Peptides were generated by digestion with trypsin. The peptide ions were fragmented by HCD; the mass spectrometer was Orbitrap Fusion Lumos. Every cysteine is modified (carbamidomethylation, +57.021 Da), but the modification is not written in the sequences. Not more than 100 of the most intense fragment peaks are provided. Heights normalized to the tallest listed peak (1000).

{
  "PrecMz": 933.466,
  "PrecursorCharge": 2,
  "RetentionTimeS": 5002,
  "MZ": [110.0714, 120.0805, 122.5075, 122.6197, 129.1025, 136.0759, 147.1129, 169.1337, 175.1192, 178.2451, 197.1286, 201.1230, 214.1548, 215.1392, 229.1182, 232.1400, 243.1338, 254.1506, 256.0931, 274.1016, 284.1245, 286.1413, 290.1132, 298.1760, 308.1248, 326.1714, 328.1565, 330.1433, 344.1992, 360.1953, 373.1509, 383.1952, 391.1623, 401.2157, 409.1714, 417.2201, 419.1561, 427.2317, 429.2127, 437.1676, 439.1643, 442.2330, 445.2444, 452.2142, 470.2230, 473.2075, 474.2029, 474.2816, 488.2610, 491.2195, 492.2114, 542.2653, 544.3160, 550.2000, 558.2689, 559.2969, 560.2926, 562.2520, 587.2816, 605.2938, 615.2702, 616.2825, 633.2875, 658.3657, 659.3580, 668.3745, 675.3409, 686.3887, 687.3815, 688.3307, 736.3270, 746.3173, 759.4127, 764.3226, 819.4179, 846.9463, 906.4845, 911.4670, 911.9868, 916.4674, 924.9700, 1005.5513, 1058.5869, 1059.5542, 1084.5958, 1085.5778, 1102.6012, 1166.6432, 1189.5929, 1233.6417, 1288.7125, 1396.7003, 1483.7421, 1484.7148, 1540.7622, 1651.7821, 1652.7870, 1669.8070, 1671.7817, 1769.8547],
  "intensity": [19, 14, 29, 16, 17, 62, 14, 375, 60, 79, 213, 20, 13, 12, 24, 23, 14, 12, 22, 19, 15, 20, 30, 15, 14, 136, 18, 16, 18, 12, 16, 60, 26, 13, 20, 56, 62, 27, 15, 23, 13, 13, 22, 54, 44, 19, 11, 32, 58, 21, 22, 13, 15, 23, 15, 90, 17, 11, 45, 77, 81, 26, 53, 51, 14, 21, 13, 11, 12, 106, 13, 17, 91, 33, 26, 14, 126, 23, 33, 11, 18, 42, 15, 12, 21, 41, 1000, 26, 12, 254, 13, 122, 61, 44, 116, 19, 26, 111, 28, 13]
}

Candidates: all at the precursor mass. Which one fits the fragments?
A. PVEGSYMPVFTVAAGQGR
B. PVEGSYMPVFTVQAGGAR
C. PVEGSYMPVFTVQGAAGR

Option A. Looking at matched b and y ions, we get 22 for A, 19 for B and 19 for C.

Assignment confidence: almost certain
Interpreted peaks:
- 120.0805: imm. F
- 136.0759: imm. Y
- 169.1337: a2+
- 175.1192: y1+
- 197.1286: b2+
- 201.1230: int(TV)
- 229.1182: int(VE)
- 232.1400: y2+
- 256.0931: int(EGS-H2O)
- 274.1016: int(EGS)
- 286.1413: int(VEG)
- 290.1132: int(GSY-H2O)
- 298.1760: a3+
- 308.1248: int(GSY)
- 326.1714: b3+
- 344.1992: int(PVF)
- 360.1953: y3+
- 383.1952: b4+
- 417.2201: y4+
- 437.1676: int(EGSY)
- 439.1643: int(GSYM)
- 442.2330: a5+
- 445.2444: int(PVFT)
- 452.2142: b5-H2O+
- 470.2230: b5+
- 488.2610: y5+
- 542.2653: y6-NH3+
- 544.3160: int(PVFTV)
- 559.2969: y6+
- 605.2938: a6+
- 615.2702: b6-H2O+
- 633.2875: b6+
- 658.3657: y7+
- 746.3173: b7-H2O+
- 759.4127: y8+
- 764.3226: b7+
- 906.4845: y9+
- 1005.5513: y10+
- 1084.5958: y11-H2O+
- 1085.5778: y11-NH3+
- 1102.6012: y11+
- 1233.6417: y12+
- 1396.7003: y13+
- 1483.7421: y14+
- 1540.7622: y15+
- 1651.7821: y16-H2O+
- 1652.7870: y16-NH3+
- 1669.8070: y16+